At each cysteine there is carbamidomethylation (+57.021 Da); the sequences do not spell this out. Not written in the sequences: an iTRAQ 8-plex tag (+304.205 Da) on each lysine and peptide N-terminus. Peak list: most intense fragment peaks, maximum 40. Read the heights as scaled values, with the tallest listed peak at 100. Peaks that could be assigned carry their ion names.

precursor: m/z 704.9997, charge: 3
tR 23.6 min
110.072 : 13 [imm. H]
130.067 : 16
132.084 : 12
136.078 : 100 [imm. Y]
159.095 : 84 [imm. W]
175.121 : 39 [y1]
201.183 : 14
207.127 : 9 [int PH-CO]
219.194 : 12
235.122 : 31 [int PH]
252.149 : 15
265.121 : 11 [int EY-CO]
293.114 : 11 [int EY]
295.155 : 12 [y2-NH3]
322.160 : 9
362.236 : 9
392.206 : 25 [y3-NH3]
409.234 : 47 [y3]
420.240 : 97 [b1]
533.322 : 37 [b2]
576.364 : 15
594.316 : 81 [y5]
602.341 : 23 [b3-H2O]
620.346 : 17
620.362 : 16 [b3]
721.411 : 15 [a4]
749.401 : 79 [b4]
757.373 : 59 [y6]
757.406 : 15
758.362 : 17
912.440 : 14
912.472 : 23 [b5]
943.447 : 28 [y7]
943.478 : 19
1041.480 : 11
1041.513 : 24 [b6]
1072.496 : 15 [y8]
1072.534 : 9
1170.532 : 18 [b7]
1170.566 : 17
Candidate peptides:
1. DISEYEEWYGQPHR [firm]
Modified residues: only the fixed ones
Formula: C88[13C]7H133N24[15N]O30
Calculated monoisotopic mass: 2111.9855 Da
Error: -3.9 ppm
Explained intensity: 80%
Bonds covered: 11 of 13
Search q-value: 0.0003
Precursor neutral mass: 2111.977 Da

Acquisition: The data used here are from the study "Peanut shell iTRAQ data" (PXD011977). The specimen is from Arachis hypogaea. Proteolysis was carried out with trypsin. Run on TripleTOF 5600.